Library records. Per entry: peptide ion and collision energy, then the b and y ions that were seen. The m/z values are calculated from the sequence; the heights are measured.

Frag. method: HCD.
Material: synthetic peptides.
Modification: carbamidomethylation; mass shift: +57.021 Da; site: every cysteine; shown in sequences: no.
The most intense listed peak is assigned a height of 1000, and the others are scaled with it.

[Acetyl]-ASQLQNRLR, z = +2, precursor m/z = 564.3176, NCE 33
175.12 (1000) <y1>
201.09 (240) <b2>
279.68 (40) <y4++>
288.20 (260) <y2>
329.15 (580) <b3>
343.71 (60) <y5++>
400.25 (120) <y6++>
420.72 (30) <b7++>
442.23 (230) <b4>
444.30 (40) <y3>
464.28 (130) <y7++>
507.79 (310) <y8++>
558.35 (70) <y4>
570.29 (20) <b5>
686.41 (90) <y5>
799.49 (60) <y6>
840.43 (220) <b7>
927.55 (10) <y7>
953.52 (150) <b8>

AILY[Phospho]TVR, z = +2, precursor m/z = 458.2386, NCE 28
175.12 (50) <y1>
185.13 (160) <b2>
274.19 (20) <y2>
366.18 (250) <y5++>
375.24 (60) <y3>
422.72 (40) <y6++>
618.26 (340) <y4>
731.35 (1000) <y5>
844.43 (20) <y6>

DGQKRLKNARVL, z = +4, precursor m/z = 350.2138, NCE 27
132.10 (70) <y1>
173.06 (20) <b2>
231.17 (20) <y2>
314.18 (20) <b8+++>
323.88 (20) <y8+++>
349.70 (10) <b6++>
366.58 (30) <y9+++>
387.27 (80) <y3>
389.90 (220) <b10+++>
407.27 (20) <y7++>
409.27 (30) <y10+++>
413.75 (70) <b7++>
428.27 (1000) <y11+++>
458.31 (220) <y4>
485.32 (20) <y8++>
549.37 (120) <y9++>
572.35 (90) <y5>

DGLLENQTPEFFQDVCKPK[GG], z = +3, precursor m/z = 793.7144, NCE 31
173.06 (70) <b2>
261.16 (60) <y1>
286.14 (650) <b3>
323.67 (20) <y4++>
358.21 (1000) <y2>
373.20 (30) <y5++>
399.22 (110) <b4>
486.30 (230) <y3>
494.75 (30) <y7++>
528.27 (70) <b5>
568.28 (60) <y8++>
641.82 (20) <y9++>
642.31 (50) <b6>
646.33 (470) <y4>
745.40 (240) <y5>
754.86 (310) <y11++>
770.37 (70) <b7>
805.39 (140) <y12++>
860.43 (460) <y6>
871.42 (130) <b8>
926.44 (50) <y14++>
988.49 (220) <y7>
990.96 (40) <y15++>
1047.50 (20) <y16++>
1097.51 (60) <b10>
1135.56 (140) <y8>
1244.58 (40) <b11>
1282.62 (60) <y9>
1411.67 (10) <y10>
1508.72 (190) <y11>
1609.77 (20) <y12>